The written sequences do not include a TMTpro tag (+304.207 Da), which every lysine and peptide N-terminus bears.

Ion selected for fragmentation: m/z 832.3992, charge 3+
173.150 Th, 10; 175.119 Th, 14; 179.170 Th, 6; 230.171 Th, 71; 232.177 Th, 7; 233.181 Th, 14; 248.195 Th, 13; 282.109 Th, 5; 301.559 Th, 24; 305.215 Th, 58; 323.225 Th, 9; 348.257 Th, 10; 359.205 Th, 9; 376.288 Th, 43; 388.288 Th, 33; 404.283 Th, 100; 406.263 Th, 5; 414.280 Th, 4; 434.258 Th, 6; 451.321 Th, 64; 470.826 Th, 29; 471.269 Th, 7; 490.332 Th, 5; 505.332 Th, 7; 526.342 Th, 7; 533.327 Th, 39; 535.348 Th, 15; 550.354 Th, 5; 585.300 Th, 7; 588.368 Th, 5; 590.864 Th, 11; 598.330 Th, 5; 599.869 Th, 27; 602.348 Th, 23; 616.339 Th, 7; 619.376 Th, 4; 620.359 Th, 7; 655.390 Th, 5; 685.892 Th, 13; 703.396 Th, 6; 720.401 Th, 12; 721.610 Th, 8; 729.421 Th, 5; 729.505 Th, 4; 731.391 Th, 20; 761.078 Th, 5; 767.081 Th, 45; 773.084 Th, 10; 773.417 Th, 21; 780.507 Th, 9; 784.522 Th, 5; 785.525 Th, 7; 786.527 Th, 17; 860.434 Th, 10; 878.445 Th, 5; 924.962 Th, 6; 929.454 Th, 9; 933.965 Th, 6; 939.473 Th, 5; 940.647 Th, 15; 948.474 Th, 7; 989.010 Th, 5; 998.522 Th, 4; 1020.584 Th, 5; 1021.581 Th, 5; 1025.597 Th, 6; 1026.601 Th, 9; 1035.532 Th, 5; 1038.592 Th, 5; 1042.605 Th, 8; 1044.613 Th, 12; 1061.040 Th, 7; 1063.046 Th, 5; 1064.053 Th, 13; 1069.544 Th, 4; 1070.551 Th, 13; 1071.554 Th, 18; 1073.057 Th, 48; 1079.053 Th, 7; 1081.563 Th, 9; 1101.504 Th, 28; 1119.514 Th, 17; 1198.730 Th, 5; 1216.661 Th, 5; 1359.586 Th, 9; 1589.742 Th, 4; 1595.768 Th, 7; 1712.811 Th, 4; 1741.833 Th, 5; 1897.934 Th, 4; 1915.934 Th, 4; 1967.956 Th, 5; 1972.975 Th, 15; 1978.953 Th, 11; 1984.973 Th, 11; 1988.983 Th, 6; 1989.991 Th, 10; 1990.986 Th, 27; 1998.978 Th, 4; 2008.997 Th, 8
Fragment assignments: 305.215 [intact tag], 376.288 [a1], 404.283 [b1], 451.321 [y1], 470.826 [y3 2+], 505.332 [a2], 526.342 [y4-H2O 2+], 533.327 [b2], 535.348 [y4 2+], 590.864 [y5-H2O 2+], 599.869 [y5 2+], 602.348 [b3-H3PO4], 619.376 [EGK internal], 685.892 [y7 2+], 720.401 [y8-H3PO4 2+], 731.391 [b4-H3PO4], 860.434 [b5-H3PO4], 940.647 [y3], 1198.730 [y5]
Assignment: VES(+79.97)EES(+79.97)GDEEGKK
Posterior probability: 0.99
Modified residues: phosphorylation on S3 and phosphorylation on S6
Precursor mass error: +2.4 ppm
Share of listed intensity explained: 37%
Backbone bonds with an ion: 7 of 12
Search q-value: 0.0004
From protein: Protein phosphatase 1 regulatory subunit 7 (Ppp1r7, Q3UM45)
Residues: 22-34
Organism: Mus musculus
Order taken from the database: S3-S6, G7-D8, G11-K12

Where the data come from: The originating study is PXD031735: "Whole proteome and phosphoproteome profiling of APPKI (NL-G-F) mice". The biological material was derived from Mus musculus. Brains lysed, digested, labeled with 16 TMT tags and pooled; basic pH RP fractionation, 95% phosphopeptide enrichment and 5% whole proteome; nano-LC 2.5 h (proteome) or 4 h (phospho) gradient on Q Exactive HF. Sample conditions: material: brain. The digestion used trypsin. Acquisition details: instrument Q Exactive HF, fragmentation HCD.